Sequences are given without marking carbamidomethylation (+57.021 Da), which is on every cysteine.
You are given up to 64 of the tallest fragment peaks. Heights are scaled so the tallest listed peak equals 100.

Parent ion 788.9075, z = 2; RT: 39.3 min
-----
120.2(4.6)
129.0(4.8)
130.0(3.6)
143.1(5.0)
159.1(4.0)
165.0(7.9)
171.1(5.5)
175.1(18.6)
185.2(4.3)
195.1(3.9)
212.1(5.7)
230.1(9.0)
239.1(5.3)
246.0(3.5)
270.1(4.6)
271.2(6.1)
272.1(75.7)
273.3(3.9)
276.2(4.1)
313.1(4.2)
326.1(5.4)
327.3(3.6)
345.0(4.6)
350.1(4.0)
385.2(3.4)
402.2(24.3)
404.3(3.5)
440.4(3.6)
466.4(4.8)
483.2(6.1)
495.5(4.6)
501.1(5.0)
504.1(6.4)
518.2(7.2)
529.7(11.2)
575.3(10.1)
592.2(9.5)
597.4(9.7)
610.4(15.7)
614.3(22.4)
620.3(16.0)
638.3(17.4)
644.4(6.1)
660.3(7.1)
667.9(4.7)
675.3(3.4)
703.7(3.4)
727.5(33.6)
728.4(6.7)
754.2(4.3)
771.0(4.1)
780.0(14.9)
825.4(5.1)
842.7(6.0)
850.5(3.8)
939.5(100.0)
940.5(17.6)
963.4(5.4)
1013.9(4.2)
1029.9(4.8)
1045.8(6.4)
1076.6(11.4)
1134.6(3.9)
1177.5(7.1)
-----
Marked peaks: {"y8": 939.5, "b3": 272.1, "y6": 727.5, "y3": 402.2, "y5": 614.3, "y1": 175.1, "y8 iso1": 940.5, "b6": 638.3, "b6-H2O": 620.3, "a6": 610.4, "parent-H2O 2+": 780.0, "y9": 1076.6, "y9-H2O 2+": 529.7, "y10": 1177.5, "y6 iso1": 728.4, "y2-NH3": 271.2, "b5-H2O": 483.2, "b2": 171.1, "b9": 963.4, "y7-NH3": 825.4, "a2": 143.1, "y2-H2O": 270.1, "b8": 850.5, "y3-NH3": 385.2}
Best match: GLTQTHPDIPDNIR
Conf.: 99%
Other candidates: none close
Calculated monoisotopic mass: 1575.8005 Da | Mass error: -0.0 ppm | Share of listed intensity explained: 68% | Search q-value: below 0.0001 | Species: Mycolicibacterium smegmatis | Residues the ladder does not order: G1-L2, P7-D8, P10-D11, N12-I13

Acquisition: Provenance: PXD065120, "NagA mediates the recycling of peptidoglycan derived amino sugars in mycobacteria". Sample origin: Mycolicibacterium smegmatis. Conditions of this sample: material: whole cells; medium: Middlebrook 7H9; time: mid-exponential phase (OD600 0.8); genotype: nagA deletion mutant. The protease used was trypsin. Which instrument? Orbitrap Fusion. Low-resolution MS/MS; allow 0.5 m/z on fragment masses.